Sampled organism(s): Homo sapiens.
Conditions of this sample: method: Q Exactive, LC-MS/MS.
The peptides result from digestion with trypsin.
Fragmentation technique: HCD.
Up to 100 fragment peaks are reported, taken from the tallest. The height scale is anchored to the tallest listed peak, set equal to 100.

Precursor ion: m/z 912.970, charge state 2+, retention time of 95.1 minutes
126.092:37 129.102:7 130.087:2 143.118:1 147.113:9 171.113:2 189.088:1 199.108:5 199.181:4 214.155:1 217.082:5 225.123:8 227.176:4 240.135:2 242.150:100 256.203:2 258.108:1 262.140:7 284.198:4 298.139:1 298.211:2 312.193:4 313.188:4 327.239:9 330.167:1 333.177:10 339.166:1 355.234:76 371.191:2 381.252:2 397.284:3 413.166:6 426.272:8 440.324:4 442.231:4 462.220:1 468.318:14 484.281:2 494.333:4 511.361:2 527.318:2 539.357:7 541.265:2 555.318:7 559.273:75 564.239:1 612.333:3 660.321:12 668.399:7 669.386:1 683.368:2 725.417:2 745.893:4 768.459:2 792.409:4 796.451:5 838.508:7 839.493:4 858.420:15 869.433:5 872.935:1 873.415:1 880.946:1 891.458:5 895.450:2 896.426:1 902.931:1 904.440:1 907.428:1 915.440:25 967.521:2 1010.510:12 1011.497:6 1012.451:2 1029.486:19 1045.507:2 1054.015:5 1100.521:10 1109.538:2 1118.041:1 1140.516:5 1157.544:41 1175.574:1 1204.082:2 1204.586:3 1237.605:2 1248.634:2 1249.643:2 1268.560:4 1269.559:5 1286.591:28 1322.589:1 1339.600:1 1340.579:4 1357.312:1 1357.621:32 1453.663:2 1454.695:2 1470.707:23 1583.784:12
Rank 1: [+42.0106]-AKIIAEGANGPTTPEADK (prob. 0.95)
Theoretical neutral mass: 1823.9265 Da; Share of listed intensity explained: 76%; Measured neutral mass: 1823.925 Da
Fragment matches: y1-18 = 129.102 | y1-17 = 130.087 | y1 = 147.113 | int(PT-28) = 171.113 | int(PT) = 199.108 | int(II-28) = 199.181 | a2 = 214.155 | b2-17 = 225.123 | int(II) = 227.176 | b2 = 242.150 | int(AEG) = 258.108 | y2 = 262.140 | int(PEA) = 298.139 | int(IIA) = 298.211 | a3 = 327.239 | y3 = 333.177 | b3 = 355.234 | int(IAEG) = 371.191 | int(PEAD) = 413.166 | a4 = 440.324 | y4 = 462.220 | b4 = 468.318 | a5 = 511.361 | b5 = 539.357 | y5-18 = 541.265 | y5 = 559.273 | y6 = 660.321 | b6 = 668.399 | b7 = 725.417 | a8 = 768.459 | b8 = 796.451 | y8 = 858.420 | y9 = 915.440 | b10 = 967.521 | y10-17 = 1012.451 | y10 = 1029.486 | y11 = 1100.521 | y12-17 = 1140.516 | y12 = 1157.544 | b13-17 = 1249.643 | y13-17 = 1269.559 | y13 = 1286.591 | y14 = 1357.621 | y15 = 1470.707 | y16 = 1583.784